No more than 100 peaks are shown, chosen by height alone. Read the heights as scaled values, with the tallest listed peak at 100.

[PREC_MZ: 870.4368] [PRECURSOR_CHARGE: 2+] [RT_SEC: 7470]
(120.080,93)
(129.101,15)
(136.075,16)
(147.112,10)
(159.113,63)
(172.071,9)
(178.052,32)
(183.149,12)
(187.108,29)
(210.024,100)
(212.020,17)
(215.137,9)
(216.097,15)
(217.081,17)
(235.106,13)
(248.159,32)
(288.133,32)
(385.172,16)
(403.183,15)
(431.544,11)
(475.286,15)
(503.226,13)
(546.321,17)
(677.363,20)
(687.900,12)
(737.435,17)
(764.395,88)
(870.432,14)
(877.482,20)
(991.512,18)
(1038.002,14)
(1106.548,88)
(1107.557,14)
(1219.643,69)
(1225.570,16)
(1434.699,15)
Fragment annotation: imm F = 120.080 | y1-H2O = 129.101 | y1 = 147.112 | internal IT = 215.137 | internal SQ = 216.097 | internal FS = 235.106 | y2 = 248.159 | b3-H2O = 288.133 | y4 = 475.286 | b5-H2O = 503.226 | y5 = 546.321 | y6 = 677.363 | y7 = 764.395 | prec++ = 870.432 | y8 = 877.482 | y9 = 991.512 | y10 = 1106.548 | y10 iso1 = 1107.557 | y11 = 1219.643 | y13 = 1434.699
Putative IDs:
- GTFSQLDNLSMANITK (0.99)
Modifications: none
Precursor mass error: +1.8 ppm
Matched intensity: 61%
Cleavages seen: 11 of 15
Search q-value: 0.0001
Observed mass: 1738.859 Da
Order taken from the database: G1-F3, S4-Q5, N13-I14

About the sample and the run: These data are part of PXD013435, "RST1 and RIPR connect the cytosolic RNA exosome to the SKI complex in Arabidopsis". In terms of species, the sample is from Arabidopsis thaliana. Digestion protease: trypsin. The mass spectrometer was Q Exactive.